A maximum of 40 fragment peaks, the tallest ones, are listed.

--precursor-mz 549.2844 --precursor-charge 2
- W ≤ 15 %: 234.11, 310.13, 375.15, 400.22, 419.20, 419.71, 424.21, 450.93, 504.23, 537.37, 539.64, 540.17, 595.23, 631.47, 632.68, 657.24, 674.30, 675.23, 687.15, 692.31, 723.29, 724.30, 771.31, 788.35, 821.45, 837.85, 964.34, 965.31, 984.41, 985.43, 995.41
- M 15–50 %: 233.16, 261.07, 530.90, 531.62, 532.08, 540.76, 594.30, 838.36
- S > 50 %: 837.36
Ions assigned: 310.13 y2 +YK, 424.21 y3 +N, 537.37 y4 +L, 594.30 y5 +G, 723.29 y6 +E, 837.36 y7 +N, 419.20 y7++, 984.41 y8 +F, 261.07 b2 +IF, 375.15 b3 +N, 504.23 b4 +E, 674.30 b6 +GL, 788.35 b7 +N, 657.24 b6-NH3, 771.31 b7-NH3, 233.16 a2, 540.17 precursor-H2O++, 595.23 y5 M+1, 675.23 b6 M+1, 724.30 y6 M+1, 985.43 y8 M+1
Potential peptides: {"IFNEGLNYK": "99%"}
PTMs: none
Chemical formula: C51H76N12O15
Matched intensity: 61%
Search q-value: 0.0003
Organism: Saccharomyces cerevisiae
Measured neutral mass: 1096.554 Da

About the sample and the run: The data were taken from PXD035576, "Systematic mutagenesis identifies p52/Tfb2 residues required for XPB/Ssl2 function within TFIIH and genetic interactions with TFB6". The biological material was derived from Saccharomyces cerevisiae. The sample: material: Rad3-protein A immunoprecipitate (TFIIH) from whole-cell extract; medium: CSM minus leucine; extract: IgG pull-down, TEV elution, trypsin digest. The proteins were cleaved with trypsin. The peptides were measured on Orbitrap Eclipse. Fragments were measured at unit resolution, so match them within 0.5 m/z.